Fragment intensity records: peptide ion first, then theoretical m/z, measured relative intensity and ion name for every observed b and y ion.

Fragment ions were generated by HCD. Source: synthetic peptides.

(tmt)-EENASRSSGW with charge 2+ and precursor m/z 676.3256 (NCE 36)
205.097,0.680 [y1]
262.119,0.760 [y2]
296.646,0.020 [y5++]
349.151,0.070 [y3]
359.213,0.720 [b1]
432.702,0.050 [y8++]
436.183,0.090 [y4]
458.738,0.730 [b6++]
488.255,0.870 [b2]
502.254,0.170 [b7++]
545.770,0.160 [b8++]
574.281,0.620 [b9++]
592.284,0.100 [y5]
602.298,0.830 [b3]
673.335,1.000 [b4]
679.316,0.250 [y6]
750.353,0.270 [y7]
760.367,0.670 [b5]
864.396,0.680 [y8]
993.438,0.880 [y9]
1147.554,0.040 [b9]

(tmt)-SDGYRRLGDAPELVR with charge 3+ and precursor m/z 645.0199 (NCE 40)
175.119,1.000 [y1]
274.187,0.070 [y2]
317.202,0.050 [b1]
387.271,0.170 [y3]
404.711,0.020 [b5++]
432.229,0.260 [b2]
482.762,0.020 [b6++]
489.251,0.050 [b3]
563.322,0.090 [y10++]
567.815,0.090 [b8++]
613.367,0.180 [y5]
625.328,0.290 [b9++]
684.404,0.560 [y6]
773.894,0.140 [b12++]
799.431,0.040 [y7]
808.415,0.030 [b5]
830.436,0.060 [b13++]
856.452,0.110 [y8]
879.970,0.150 [b14++]
969.536,0.060 [y9]

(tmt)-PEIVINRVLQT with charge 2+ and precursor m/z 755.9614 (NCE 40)
120.066,0.030 [y1]
248.124,0.070 [y2]
327.223,0.020 [b1]
361.208,0.020 [y3]
456.266,0.800 [b2]
460.277,0.020 [y4]
526.327,0.390 [b7++]
569.350,0.690 [b3]
575.861,0.100 [b8++]
616.378,0.080 [y5]
632.403,0.110 [b9++]
668.418,1.000 [b4]
696.432,0.160 [b10++]
730.421,0.080 [y6]
781.502,0.440 [b5]
843.505,0.130 [y7]
895.545,0.140 [b6]
942.573,0.170 [y8]
1055.657,0.220 [y9]
1184.700,0.070 [y10]

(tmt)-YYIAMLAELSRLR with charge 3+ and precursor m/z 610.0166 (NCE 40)
175.119,0.435 [y1]
222.656,0.024 [y3++]
266.172,0.024 [y4++]
288.203,0.106 [y2]
322.714,0.235 [y5++]
387.235,0.047 [y6++]
393.234,0.294 [b1]
422.754,0.071 [y7++]
444.304,0.024 [y3]
479.296,0.082 [y8++]
531.336,0.071 [y4]
544.816,0.059 [y9++]
556.297,0.565 [b2]
580.334,0.071 [y10++]
636.876,0.071 [y11++]
644.420,0.118 [y5]
669.381,0.541 [b3]
718.408,0.141 [y12++]
740.418,1.000 [b4]
770.923,0.082 [b11++]
773.463,0.082 [y6]
827.465,0.388 [b12++]
844.500,0.165 [y7]
871.459,0.424 [b5]
957.584,0.082 [y8]
984.543,0.059 [b6]
1055.580,0.047 [b7]
1088.625,0.035 [y9]
1159.662,0.047 [y10]
1184.622,0.024 [b8]
1272.746,0.012 [y11]

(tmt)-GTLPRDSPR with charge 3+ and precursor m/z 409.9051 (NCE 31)
175.119,0.300 [y1]
272.172,0.120 [y2]
287.192,0.080 [b1]
359.204,0.660 [y3]
364.196,0.080 [y6++]
377.742,0.140 [b5++]
388.239,1.000 [b2]
420.738,0.080 [y7++]
435.256,0.530 [b6++]
471.262,0.060 [y8++]
474.231,0.370 [y4]
478.772,0.630 [b7++]
501.323,0.730 [b3]
727.385,0.030 [y6]

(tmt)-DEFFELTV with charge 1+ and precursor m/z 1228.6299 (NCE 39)
219.134,0.020 [y2]
345.197,0.610 [b1]
474.240,1.000 [b2]
621.308,0.670 [b3]
768.377,0.360 [b4]
897.419,0.360 [b5]
1010.503,0.040 [b6]

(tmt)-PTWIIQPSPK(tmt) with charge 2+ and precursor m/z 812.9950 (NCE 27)
376.276,0.040 [y1]
428.271,0.160 [b2]
473.328,0.490 [y2]
560.361,0.050 [y3]
614.350,0.270 [b3]
657.413,1.000 [y4]
727.434,0.470 [b4]
785.472,0.230 [y5]
840.518,0.390 [b5]
898.556,0.280 [y6]
968.577,0.570 [b6]
1011.640,0.120 [y7]
1152.661,0.130 [b8]
1298.767,0.010 [y9]

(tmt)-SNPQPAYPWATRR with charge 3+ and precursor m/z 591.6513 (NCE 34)
175.119,0.378 [y1]
317.202,0.089 [b1]
393.722,0.600 [y6++]
431.245,1.000 [b2]
475.254,0.178 [y7++]
503.305,0.067 [y4]
528.298,0.044 [b3]
559.299,0.267 [y9++]
656.357,0.711 [b4]
671.854,0.133 [y11++]
689.384,0.067 [y5]
728.876,0.022 [y12++]
786.437,0.400 [y6]
799.917,0.089 [b12++]
824.446,0.267 [b6]
949.500,0.067 [y7]
987.510,0.089 [b7]
1117.590,0.089 [y9]

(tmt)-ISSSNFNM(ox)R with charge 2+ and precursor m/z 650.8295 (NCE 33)
175.119,0.730 [y1]
322.154,0.020 [y2]
343.254,1.000 [b1]
430.286,0.250 [b2]
436.197,0.050 [y3]
517.318,0.160 [b3]
604.350,0.270 [b4]
718.393,0.530 [b5]
784.341,0.040 [y6]
865.462,0.300 [b6]
871.373,0.070 [y7]
958.405,0.330 [y8]
979.505,0.340 [b7]
1126.540,0.040 [b8]

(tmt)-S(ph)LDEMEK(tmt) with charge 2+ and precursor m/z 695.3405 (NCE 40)
376.276,1.000 [y1]
397.169,0.190 [b1]
505.318,0.300 [y2]
625.280,0.050 [b3]
636.359,0.280 [y3]
765.401,0.410 [y4]
880.428,0.160 [y5]
993.512,0.130 [y6]